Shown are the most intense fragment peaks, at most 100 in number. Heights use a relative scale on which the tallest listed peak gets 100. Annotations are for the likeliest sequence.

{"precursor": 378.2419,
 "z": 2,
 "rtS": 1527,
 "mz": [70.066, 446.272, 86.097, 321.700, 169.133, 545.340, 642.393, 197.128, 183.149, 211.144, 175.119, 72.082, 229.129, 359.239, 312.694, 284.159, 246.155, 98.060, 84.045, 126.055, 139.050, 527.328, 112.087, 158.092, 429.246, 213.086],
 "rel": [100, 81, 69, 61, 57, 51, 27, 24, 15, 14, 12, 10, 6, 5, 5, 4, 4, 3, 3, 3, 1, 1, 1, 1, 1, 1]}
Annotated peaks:
175.119 y1 +R
246.155 y2 +A
359.239 y3 +I
446.272 y4 +S
545.340 y5 +V
642.393 y6 +P
321.700 y6^2
211.144 b2 +LP
158.092 y1-NH3
229.129 y2-NH3
429.246 y4-NH3
527.328 y5-H2O
312.694 y6-H2O^2
183.149 a2
169.133 internal PV-CO
197.128 internal PV
284.159 internal PVS
70.066 imm. P
72.082 imm. V
86.097 imm. L/I
112.087 imm. R-NH3
Peptide: LPVSIAR (99%)
Mods: none
Elemental formula: C34H62N10O9
Matched intensity: 98%
Bond coverage: 6 of 6
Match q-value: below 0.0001
Protein: beta-glucosidase (CCNA_03149, A0A0H3CBJ4)
Protein's organism: Caulobacter vibrioides
Observed mass: 754.469 Da
Stretches of unproven order: none

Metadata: Sample: Caulobacter vibrioides. Sample conditions: strain: NA1000 derivative; material: cells; extract: anti-FLAG co-immunoprecipitation after formaldehyde crosslinking. The digestion used trypsin. Data were collected with HCD fragmentation on Q Exactive Plus.